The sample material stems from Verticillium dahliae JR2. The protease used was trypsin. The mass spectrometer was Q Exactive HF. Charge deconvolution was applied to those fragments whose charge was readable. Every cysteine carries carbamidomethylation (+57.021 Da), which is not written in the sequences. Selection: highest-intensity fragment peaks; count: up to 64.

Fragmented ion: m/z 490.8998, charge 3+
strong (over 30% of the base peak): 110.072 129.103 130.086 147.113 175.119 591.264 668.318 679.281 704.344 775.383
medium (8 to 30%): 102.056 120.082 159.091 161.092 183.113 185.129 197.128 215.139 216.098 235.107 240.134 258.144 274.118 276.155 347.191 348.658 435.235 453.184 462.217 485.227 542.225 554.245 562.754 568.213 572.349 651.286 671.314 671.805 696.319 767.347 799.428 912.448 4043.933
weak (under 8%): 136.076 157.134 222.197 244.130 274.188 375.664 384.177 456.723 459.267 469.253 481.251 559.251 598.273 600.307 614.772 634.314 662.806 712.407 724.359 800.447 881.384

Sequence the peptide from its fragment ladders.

The precursor appears at m/z 490.8998 with charge 3+; its neutral mass is 1469.678 Da.

The y ions, taken from the C-terminus, build up from water plus a proton (19.018):
y1 147.113: +128.095 = K
y2 276.155: +129.042 = E
y3 347.191: +71.036 = A
y4 462.217: +115.026 = D
y5 591.264: +129.047 = E
y6 704.344: +113.080 = L/I
y7 775.383: +71.039 = A
y8 912.448: +137.065 = H
Between the last y ion and the whole peptide (MH+): 558.24 = an unassigned stretch

The b-ion series, read from the N-terminus, with a start of 1.007 (one proton):
b2 244.130: +243.123 = possibly D + K, or R + S
b4 559.251: +315.121 = possibly E + W
b5 696.319: +137.068 = H
b6 767.347: +71.028 = A

Together the steps give <gap 243.123><gap 315.121>HALEDAEK, with each open stretch written as its mass. Mass does not tell L from I, so L stands for either.

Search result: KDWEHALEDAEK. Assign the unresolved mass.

KD accounts for the 243.123 gap (calc. 243.122).
WE accounts for the 315.121 gap (calc. 315.122).
The peptide's calculated mass is 1469.679 Da.

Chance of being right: 0.99
Matched peaks: 129.103 y1-H2O, 110.072 Imm-H, 147.113 y1, 775.383 y7, 130.086 y1-NH3, 704.344 y6, 679.281 b5-NH3, 591.264 y5, 668.318 a5, 347.191 y3, 348.658 b5^2, 671.805 y11^2, 462.217 y4, 258.144 y2-H2O, 554.245 b9-NH3^2, 276.155 y2, 485.227 parent-NH3^3, 542.225 b4-NH3, 912.448 y8, 767.347 b6, 185.129 int. AL, 102.056 Imm-E, 562.754 b9^2, 159.091 Imm-W, 696.319 b5, 568.213 int. DWEH, 157.134 int. AL-CO, 375.664 b6-NH3^2, 559.251 b4, 456.723 y8^2, 384.177 b6^2, 598.273 b10^2, 244.130 b2